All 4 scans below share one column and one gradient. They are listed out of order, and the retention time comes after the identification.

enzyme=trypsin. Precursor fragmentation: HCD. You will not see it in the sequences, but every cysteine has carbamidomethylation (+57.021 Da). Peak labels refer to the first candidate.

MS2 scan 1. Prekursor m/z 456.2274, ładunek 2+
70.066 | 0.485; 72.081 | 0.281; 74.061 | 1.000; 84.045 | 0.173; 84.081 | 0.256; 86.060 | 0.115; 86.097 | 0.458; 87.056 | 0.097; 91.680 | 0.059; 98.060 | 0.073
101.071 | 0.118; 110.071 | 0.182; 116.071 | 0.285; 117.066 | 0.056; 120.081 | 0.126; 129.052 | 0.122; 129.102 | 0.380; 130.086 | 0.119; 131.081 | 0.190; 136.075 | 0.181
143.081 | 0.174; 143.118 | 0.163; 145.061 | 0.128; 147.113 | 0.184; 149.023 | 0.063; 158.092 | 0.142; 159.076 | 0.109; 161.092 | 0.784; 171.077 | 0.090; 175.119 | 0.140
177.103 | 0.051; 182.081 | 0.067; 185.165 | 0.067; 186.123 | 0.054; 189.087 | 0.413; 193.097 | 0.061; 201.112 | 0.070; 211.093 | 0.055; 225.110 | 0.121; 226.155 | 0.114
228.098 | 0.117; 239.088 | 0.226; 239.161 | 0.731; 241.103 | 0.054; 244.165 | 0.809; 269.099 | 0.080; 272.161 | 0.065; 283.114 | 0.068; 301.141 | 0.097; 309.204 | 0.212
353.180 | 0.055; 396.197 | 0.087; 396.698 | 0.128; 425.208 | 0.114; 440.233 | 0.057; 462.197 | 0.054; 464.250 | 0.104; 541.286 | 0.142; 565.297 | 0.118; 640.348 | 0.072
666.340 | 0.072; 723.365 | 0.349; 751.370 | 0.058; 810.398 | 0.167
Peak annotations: y1 +K at 147.113 | y2 +P at 244.165 | y4 +GY at 464.250 | y5 +T at 565.297 | y6 +T at 666.340 | y7 +G at 723.365 | y8 +S at 810.398 | b2 +TS at 189.087 | y1-18 at 129.102 | y1-17 at 130.086 | y2-18 at 226.155 | y7-18(2+) at 353.180 | y8-18(2+) at 396.698 | b2-18 at 171.077 | b3-18 at 228.098 | a1 at 74.061 | a2 at 161.092 | internal SG-28 at 117.066 | internal GT-28 at 131.081 | internal SG at 145.061 | internal GT at 159.076 | imm(P) at 70.066 | imm(K-17) at 84.081 | imm(Y) at 136.075
Top candidate: TSGTTGYPK, 99%
RT (min): 18.3

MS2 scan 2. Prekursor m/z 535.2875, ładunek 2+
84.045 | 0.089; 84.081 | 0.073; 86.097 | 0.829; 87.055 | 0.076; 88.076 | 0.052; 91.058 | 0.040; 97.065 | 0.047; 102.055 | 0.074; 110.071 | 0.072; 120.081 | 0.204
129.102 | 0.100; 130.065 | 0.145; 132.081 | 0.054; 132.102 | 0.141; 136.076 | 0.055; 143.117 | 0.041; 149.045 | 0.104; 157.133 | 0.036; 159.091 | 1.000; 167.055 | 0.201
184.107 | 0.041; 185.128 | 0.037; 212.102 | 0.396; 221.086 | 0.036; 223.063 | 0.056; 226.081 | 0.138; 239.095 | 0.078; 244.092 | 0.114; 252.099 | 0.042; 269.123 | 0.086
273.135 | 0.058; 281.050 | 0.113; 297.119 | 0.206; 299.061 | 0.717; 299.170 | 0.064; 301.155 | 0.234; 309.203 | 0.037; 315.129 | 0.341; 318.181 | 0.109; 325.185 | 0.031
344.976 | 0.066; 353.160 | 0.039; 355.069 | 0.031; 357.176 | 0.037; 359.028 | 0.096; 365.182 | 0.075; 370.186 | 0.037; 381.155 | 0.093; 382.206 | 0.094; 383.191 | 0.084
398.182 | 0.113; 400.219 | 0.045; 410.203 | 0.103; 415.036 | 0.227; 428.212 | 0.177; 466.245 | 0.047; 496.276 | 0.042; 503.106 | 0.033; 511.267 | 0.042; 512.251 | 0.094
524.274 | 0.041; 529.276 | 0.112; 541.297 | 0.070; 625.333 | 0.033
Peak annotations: y1 +L at 132.102 | y2 +W at 318.181 | y4 +PN at 529.276 | b2 +EN at 244.092 | b3 +A at 315.129 | b4 +L at 428.212 | b5 +L at 541.297 | y4-18 at 511.267 | y4-17 at 512.251 | y5-17 at 625.333 | b2-18 at 226.081 | b3-18 at 297.119 | b4-18 at 410.203 | b5-17 at 524.274 | a1 at 102.055 | a4 at 400.219 | internal AL-28 at 157.133 | internal PN-28 at 184.107 | internal AL at 185.128 | internal PN at 212.102 | internal NAL at 299.170 | internal LPN at 325.185 | internal PNW at 398.182 | imm(E-18) at 84.045 | imm(L/I) at 86.097 | imm(N) at 87.055 | imm(W) at 159.091
Top candidate: ENALLPNWL, 99%
RT (min): 57.2

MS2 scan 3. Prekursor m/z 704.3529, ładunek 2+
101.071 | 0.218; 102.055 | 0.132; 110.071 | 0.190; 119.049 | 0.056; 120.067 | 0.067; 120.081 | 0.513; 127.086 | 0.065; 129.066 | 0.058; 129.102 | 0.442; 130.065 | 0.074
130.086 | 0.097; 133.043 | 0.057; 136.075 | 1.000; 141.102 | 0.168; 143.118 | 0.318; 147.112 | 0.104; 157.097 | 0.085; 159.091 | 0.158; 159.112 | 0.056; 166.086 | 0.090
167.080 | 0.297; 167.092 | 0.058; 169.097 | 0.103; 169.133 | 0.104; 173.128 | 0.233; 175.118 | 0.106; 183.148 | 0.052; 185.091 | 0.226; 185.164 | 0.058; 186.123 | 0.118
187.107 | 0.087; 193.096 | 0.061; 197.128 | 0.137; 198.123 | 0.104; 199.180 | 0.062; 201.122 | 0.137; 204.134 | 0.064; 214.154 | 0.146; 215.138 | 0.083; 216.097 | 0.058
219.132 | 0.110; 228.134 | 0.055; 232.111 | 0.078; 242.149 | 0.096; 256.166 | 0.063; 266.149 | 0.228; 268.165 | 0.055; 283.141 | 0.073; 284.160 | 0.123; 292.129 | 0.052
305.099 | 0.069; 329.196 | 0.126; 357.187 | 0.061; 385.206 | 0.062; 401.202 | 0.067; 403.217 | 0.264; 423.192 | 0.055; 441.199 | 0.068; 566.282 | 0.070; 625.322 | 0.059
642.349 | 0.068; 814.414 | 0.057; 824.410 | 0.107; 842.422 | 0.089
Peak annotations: y1 +T at 120.067 | y2 +V at 219.132 | y4 +PS at 403.217 | y5 +Y at 566.282 | b2 +QI at 242.149 | b6 at 642.349 | b8 +AE at 842.422 | y1-18 at 102.055 | y2-18 at 201.122 | y4-18 at 385.206 | b4-17 at 441.199 | b6-17 at 625.322 | b8-18 at 824.410 | a1 at 101.071 | a2 at 214.154 | internal LAA at 256.166 | internal PSV-18 at 266.149 | internal PSV at 284.160 | internal DTLA at 401.202 | imm(Y) at 136.075
Top candidate: QIDTLAAEYPSVT, 99%
RT (min): 42.4

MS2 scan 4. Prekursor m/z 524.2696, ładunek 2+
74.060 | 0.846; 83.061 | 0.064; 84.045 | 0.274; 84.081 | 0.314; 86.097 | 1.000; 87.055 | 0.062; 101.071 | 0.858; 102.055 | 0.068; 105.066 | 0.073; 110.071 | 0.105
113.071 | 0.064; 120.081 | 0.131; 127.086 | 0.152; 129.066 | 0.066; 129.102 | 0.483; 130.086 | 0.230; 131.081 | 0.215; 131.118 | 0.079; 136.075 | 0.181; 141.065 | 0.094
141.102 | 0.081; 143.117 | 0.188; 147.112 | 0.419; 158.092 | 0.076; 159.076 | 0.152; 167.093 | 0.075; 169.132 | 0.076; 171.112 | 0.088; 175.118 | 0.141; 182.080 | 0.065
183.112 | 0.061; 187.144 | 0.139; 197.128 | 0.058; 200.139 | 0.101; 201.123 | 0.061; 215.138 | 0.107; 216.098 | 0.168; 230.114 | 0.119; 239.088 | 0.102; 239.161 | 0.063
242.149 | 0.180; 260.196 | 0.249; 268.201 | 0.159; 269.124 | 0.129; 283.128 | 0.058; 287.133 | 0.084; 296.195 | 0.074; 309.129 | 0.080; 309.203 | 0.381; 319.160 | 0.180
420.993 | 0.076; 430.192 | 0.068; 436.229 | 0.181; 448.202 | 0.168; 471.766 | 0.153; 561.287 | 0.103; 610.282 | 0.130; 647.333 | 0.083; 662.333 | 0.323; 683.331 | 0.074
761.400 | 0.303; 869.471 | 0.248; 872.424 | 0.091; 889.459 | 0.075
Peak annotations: y1 +K at 147.112 | y3 +GD at 319.160 | y4 +E at 448.202 | y5 +L at 561.287 | y6 +T at 662.333 | y7 +V at 761.400 | y8 +Q at 889.459 | b2 +AS at 159.076 | b3 +Q at 287.133 | y1-18 at 129.102 | y1-17 at 130.086 | y4-18 at 430.192 | y8-18(2+) at 436.229 | b2-18 at 141.065 | b3-18 at 269.124 | a2 at 131.081 | imm(T) at 74.060 | imm(E-18) at 84.045 | imm(K-17) at 84.081 | imm(L/I) at 86.097 | imm(Q) at 101.071 | imm(E) at 102.055
Top candidate: ASQVTLEGDK, 99%
RT (min): 23.6